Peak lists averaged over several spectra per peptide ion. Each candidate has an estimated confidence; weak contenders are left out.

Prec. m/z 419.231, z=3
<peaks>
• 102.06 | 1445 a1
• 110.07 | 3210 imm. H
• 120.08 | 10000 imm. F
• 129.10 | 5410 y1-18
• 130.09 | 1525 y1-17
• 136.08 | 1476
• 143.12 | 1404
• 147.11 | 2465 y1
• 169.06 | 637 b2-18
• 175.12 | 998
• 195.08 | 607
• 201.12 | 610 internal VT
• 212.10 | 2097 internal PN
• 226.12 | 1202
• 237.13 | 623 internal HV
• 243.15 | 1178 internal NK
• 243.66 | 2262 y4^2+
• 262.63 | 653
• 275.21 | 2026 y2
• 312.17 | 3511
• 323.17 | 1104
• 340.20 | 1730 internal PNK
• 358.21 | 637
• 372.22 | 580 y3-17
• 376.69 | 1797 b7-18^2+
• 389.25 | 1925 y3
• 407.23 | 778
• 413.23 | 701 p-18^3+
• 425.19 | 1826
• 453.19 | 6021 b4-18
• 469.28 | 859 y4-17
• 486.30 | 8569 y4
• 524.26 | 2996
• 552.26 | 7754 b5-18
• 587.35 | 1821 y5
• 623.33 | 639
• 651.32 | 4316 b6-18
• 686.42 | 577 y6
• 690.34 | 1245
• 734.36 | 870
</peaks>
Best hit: EGFHVVTPNKK (almost certain)
PTMs: none
Molecular formula: C57H90N16O16
Intensity explained: 78%
Source protein: Bifunctional aspartokinase/homoserine dehydrogenase 1 (thrA, P00561)
Position in protein: 570-580

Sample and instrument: The sample is from Escherichia coli. The data were collected using HCD fragmentation.